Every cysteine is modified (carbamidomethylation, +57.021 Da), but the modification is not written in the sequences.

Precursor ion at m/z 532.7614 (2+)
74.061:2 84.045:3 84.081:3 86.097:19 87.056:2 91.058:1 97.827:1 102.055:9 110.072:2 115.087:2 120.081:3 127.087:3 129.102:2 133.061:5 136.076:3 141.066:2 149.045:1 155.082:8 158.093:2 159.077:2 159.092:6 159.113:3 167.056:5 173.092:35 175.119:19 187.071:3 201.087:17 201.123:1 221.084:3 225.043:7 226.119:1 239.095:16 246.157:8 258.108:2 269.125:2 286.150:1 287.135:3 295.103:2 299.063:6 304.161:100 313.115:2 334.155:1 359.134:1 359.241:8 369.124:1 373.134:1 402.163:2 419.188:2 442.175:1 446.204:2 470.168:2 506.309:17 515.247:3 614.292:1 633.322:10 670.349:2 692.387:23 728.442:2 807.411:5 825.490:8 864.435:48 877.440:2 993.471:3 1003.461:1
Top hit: AEGDWFIAR
Confidence: 50%
Also possible: AEGDWFLAR (50%)
Neutral mass: 1063.508 Da
Marked peaks (best match): [(864.435, "y7"), (173.092, "a2"), (692.387, "y5"), (86.097, "L/I immonium"), (175.119, "y1"), (201.087, "b2"), (506.309, "y4"), (102.055, "E immonium"), (359.241, "y3"), (246.157, "y2"), (159.092, "W immonium"), (807.411, "y6"), (993.471, "y8"), (187.071, "int EG"), (120.081, "F immonium"), (84.045, "E-H2O immonium"), (258.108, "b3"), (158.093, "y1-NH3"), (159.077, "int EG-CO"), (373.134, "b4"), (359.134, "int GDW"), (334.155, "int WF")]

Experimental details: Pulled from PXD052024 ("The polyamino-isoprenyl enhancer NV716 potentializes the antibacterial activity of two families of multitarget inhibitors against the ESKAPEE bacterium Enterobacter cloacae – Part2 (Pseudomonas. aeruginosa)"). In terms of species, the sample is from Pseudomonas aeruginosa BWHPSA046. Recorded for this sample: strain: PAO1; material: total cell lysate; extract: streptavidin enrichment of desthiobiotin-clicked proteins. Protease used: trypsin. For these measurements the instrument was Q Exactive Plus. Charge deconvolution was applied to those fragments whose charge was readable.